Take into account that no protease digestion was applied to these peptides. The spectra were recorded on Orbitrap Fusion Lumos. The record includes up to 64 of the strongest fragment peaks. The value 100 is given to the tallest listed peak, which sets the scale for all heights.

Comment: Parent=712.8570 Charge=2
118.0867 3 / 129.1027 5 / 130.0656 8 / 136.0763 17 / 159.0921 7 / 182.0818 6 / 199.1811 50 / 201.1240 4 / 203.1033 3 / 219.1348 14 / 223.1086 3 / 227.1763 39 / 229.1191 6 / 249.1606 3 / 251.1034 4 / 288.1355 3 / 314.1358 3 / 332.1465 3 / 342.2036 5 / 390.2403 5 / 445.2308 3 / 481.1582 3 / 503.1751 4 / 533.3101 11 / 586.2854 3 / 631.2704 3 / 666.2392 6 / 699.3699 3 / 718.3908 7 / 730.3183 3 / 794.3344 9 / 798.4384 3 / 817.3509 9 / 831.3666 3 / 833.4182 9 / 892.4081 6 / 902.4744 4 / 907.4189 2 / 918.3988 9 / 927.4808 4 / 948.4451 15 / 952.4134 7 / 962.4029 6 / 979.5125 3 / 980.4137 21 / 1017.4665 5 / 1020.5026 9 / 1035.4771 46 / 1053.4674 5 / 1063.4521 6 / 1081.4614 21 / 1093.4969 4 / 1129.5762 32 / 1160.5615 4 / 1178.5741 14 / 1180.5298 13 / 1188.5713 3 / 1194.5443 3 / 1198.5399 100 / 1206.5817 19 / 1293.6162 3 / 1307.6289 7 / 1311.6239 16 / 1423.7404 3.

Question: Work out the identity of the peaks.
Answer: y1 at 118.09 | imm Y at 136.08 | imm W at 159.09 | a2 at 199.18 | y2-H2O at 201.12 | y2 at 219.13 | int YS-CO at 223.11 | b2 at 227.18 | int YS at 251.10 | int WT at 288.14 | b3 at 390.24 | int YSDD at 481.16 | y4 at 533.31 | y6 at 718.39 | y7 at 833.42 | b8 at 892.41 | y8 at 948.45 | y9-H2O at 1017.47 | b9 at 1020.50 | y9 at 1035.48 | y10-H2O at 1180.53 | b10-H2O at 1188.57 | y10 at 1198.54 | b10 at 1206.58 | y11-H2O at 1293.62 | b11 at 1307.63 | y11 at 1311.62

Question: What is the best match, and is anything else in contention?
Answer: ILYSDDGQKWTV (confidence 99%)

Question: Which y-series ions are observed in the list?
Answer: y1, y2, y4, y6, y7, y8, y9, y10 and y11.